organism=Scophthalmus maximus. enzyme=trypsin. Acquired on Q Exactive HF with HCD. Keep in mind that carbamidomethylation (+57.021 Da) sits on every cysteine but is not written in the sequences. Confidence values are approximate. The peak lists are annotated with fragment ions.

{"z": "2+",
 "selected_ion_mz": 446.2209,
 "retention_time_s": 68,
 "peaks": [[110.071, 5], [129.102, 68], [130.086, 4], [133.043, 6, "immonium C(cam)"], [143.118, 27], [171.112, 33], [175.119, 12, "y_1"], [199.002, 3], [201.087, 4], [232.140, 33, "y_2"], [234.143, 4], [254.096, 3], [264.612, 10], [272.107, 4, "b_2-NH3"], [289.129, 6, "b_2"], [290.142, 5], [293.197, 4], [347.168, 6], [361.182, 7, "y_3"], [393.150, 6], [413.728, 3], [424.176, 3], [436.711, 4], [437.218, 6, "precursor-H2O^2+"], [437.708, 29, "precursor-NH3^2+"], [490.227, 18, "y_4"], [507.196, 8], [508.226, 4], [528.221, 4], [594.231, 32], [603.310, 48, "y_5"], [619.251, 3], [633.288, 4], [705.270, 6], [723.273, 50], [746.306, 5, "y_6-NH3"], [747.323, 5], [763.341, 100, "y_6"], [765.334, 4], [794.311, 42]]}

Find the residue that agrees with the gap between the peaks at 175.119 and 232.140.
The residue matching the gap of 57.021 is glycine (G), residue mass 57.021.

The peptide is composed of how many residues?
Its length is 7 residues.

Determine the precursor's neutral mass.
That works out to 890.427 Da: (m/z − 1.00728) × 2.

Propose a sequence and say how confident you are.
KCIEEGR, probability 0.99

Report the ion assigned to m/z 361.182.
The ion at m/z 361.182 is y_3, corresponding to the last 3 residues (EGR), charge 1+.

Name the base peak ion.
For m/z 763.341, the assignment is y_6: the last 6 residues (CIEEGR), charge 1+.

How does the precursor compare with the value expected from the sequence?
Since the calculated m/z is 446.2213, the error works out to -0.8 ppm.

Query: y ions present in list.
y1, y2, y3, y4, y5 and y6.